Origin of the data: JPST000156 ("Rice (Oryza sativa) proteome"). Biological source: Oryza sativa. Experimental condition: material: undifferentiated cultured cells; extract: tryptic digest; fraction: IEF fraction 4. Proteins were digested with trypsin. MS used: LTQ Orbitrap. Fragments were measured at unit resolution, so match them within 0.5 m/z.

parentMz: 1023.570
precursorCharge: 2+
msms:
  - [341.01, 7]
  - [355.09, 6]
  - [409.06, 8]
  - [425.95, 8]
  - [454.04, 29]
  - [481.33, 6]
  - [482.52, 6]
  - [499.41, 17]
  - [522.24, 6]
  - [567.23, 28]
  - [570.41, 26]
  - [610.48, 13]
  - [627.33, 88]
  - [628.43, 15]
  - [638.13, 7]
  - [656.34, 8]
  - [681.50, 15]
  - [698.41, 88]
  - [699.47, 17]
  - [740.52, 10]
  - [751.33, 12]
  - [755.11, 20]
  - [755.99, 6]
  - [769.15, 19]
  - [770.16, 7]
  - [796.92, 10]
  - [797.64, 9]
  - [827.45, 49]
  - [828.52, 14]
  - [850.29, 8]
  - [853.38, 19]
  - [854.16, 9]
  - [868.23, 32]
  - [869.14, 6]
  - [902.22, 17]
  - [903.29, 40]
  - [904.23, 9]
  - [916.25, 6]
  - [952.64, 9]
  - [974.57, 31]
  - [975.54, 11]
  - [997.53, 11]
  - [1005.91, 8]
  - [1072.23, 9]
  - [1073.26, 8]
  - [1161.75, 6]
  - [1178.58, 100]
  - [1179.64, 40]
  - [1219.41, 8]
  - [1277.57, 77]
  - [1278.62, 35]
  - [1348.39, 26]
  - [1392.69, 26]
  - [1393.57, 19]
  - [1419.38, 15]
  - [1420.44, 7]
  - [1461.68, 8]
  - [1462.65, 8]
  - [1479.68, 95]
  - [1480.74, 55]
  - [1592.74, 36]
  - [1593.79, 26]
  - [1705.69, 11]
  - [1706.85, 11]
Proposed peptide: AAVVLISDVFGFEAPNLRK (prob. 99%)
Modified residues: none; Calculated mass: 2045.1310 Da; Intensity explained: 81%; Bond coverage: 12 of 18; Precursor neutral mass: 2045.125 Da; Residues the ladder does not order: F10-G11, P15-K19
Peak annotations: {"b4": 341.01, "b5": 454.04, "b6": 567.23, "y5": 627.33, "y5 isotope": 628.43, "y6": 698.41, "y6 isotope": 699.47, "y13++": 740.52, "b8-H2O": 751.33, "b8": 769.15, "b8 isotope": 770.16, "y14++": 796.92, "y7": 827.45, "y7 isotope": 828.52, "b9-H2O": 850.29, "y15++": 853.38, "b9": 868.23, "b9 isotope": 869.14, "y16++": 903.29, "y17++": 952.64, "y8": 974.57, "y8 isotope": 975.54, "b10-H2O": 997.53, "y10": 1178.58, "y10 isotope": 1179.64, "b12": 1219.41, "y11": 1277.57, "y11 isotope": 1278.62, "b13": 1348.39, "y12": 1392.69, "y12 isotope": 1393.57, "y13-H2O": 1461.68, "y13": 1479.68, "y13 isotope": 1480.74, "y14": 1592.74, "y14 isotope": 1593.79, "y15": 1705.69, "y15 isotope": 1706.85}